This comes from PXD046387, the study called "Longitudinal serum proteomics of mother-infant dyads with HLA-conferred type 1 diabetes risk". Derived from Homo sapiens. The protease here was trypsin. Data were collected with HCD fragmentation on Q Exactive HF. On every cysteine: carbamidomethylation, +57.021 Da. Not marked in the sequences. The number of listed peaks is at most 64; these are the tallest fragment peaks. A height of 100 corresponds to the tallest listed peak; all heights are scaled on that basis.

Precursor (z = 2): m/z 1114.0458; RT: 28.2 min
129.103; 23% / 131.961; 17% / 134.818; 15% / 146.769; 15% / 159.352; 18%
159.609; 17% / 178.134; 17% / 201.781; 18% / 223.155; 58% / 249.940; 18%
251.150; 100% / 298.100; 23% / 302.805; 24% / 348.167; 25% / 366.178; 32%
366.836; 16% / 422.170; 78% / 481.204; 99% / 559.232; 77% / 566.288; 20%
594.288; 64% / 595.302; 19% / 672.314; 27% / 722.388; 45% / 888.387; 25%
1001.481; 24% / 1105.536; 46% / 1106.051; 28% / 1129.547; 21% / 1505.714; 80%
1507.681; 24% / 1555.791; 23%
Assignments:
422.170,y3
559.232,y4
672.314,y5
888.387,y7
1001.481,y8
1129.547,y9
1505.714,y13
251.150,b2
366.178,b3
481.204,b4
594.288,b5
722.388,b6
1555.791,b14
129.103,y1-H2O
348.167,b3-H2O
223.155,a2
1105.536,precursor-NH3²⁺
Assignment: HLDDLKGTFAQLSELHCDK
Match confidence: 99%
Could also be: none
Elemental formula: C96H151N27O32S; Error: +1.4 ppm; Intensity explained: 75%; Stretches of unproven order: H1-L2, G7-A10, S13-E14, C17-K19